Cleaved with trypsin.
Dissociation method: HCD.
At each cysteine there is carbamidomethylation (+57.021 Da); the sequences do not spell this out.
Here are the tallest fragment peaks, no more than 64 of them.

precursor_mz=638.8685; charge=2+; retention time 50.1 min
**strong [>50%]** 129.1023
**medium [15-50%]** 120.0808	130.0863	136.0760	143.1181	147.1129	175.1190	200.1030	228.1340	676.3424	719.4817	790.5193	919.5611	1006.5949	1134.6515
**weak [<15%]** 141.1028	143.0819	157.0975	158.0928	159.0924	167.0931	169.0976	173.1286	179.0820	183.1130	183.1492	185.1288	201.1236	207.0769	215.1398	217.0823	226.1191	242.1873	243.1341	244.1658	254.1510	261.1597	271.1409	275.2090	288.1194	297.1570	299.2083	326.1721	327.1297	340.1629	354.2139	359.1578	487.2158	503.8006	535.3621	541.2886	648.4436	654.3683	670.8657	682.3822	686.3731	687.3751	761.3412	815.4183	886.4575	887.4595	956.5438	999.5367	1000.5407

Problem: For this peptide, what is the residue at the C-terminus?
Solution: Lysine, symbol K.

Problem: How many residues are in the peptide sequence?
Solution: Its length is 12 residues.

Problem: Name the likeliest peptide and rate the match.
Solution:
  [+43.0058]-VGASEAALFLKK: 99%

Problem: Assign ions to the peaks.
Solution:
m/z 120.0808: F immonium
m/z 129.1023: y1-H2O
m/z 130.0863: y1-NH3
m/z 143.0819: b1
m/z 147.1129: y1
m/z 200.1030: b2
m/z 271.1409: b3
m/z 275.2090: y2
m/z 288.1194: int ASE
m/z 340.1629: b4-H2O
m/z 359.1578: int ASEA
m/z 487.2158: b5
m/z 503.8006: y9 2+
m/z 535.3621: y4
m/z 648.4436: y5
m/z 719.4817: y6
m/z 790.5193: y7
m/z 919.5611: y8
m/z 1006.5949: y9
m/z 1134.6515: y11

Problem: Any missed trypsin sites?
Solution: 1 missed, following K11.

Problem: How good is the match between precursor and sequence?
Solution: Expected m/z 638.8666; deviation +2.9 ppm.

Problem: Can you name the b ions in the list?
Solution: b1, b2, b3 and b5.